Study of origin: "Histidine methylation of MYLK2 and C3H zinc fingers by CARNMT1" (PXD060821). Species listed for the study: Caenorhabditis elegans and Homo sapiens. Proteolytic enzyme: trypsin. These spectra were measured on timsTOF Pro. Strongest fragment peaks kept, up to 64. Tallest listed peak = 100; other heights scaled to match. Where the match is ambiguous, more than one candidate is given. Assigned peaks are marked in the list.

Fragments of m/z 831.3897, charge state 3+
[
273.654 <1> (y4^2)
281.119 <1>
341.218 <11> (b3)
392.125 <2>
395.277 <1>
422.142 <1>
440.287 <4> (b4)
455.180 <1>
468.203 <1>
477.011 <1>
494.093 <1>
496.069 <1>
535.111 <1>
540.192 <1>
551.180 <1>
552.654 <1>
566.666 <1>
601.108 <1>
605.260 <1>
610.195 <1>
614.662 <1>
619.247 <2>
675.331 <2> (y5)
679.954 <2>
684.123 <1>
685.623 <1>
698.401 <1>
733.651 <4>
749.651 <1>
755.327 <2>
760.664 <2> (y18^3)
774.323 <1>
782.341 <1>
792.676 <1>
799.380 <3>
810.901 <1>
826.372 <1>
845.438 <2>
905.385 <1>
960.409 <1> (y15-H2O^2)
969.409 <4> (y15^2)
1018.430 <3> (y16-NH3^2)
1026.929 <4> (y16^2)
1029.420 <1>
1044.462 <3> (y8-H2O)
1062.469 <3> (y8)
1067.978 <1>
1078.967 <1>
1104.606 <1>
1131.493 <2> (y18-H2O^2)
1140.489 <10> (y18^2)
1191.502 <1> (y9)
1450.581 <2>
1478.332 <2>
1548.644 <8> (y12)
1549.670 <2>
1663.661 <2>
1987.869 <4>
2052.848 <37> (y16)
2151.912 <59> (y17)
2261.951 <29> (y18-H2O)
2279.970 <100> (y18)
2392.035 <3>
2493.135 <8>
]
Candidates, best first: {"VIQVDEM[Oxidation]IVEEEEEEENERK": "90%"}
Mods: oxidation on M7
Elemental formula: C102H166N26O44S
Calculated mass: 2491.1272 Da
Error: +8.0 ppm
Share of listed intensity explained: 79%